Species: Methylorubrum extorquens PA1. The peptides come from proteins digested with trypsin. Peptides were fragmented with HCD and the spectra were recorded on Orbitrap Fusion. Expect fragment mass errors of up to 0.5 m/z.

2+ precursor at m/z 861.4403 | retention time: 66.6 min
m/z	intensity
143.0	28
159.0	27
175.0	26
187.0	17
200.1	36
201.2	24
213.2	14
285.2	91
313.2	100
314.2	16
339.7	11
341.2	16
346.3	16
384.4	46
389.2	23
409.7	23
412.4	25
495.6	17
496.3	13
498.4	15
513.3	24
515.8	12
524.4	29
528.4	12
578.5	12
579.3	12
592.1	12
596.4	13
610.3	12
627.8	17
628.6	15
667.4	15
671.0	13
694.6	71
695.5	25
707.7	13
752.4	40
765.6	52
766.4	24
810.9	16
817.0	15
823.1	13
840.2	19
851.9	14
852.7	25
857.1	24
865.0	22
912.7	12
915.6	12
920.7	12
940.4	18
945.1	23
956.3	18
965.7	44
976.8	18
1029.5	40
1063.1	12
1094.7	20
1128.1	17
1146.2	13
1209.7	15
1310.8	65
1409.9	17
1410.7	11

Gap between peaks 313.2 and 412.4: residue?
Observed difference: 99.2. Matching residue: valine (V). Residue mass: 99.1.

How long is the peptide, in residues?
17 residues in total.

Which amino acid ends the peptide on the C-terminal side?
Arginine (R).

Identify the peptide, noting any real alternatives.
#1 AAGIVTDETVAGLYGER (confidence 99%)

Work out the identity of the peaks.
143.0: b2, 200.1: b3, 285.2: a4, 313.2: b4, 384.4: a5, 412.4: b5, 495.6: b6-H2O, 513.3: b6, 524.4: y4, 694.6: y6, 695.5: y6 13C, 765.6: y7, 766.4: y7 13C, 852.7: parent-H2O++, 965.7: y9, 1094.7: y10, 1209.7: y11, 1310.8: y12, 1409.9: y13, 1410.7: y13 13C

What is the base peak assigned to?
That peak, m/z 313.2, is b4: the first 4 residues (AAGI), charge 1+.

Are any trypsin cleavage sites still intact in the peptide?
No, none.

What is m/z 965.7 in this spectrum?
At m/z 965.7 the ion is y9, which denotes the last 9 residues (TVAGLYGER), charge 1+.

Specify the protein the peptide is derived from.
Multifunctional fusion protein (aroK, A0A2N9AUD2), residues 248 to 264; number of other genes with the same peptide: 1.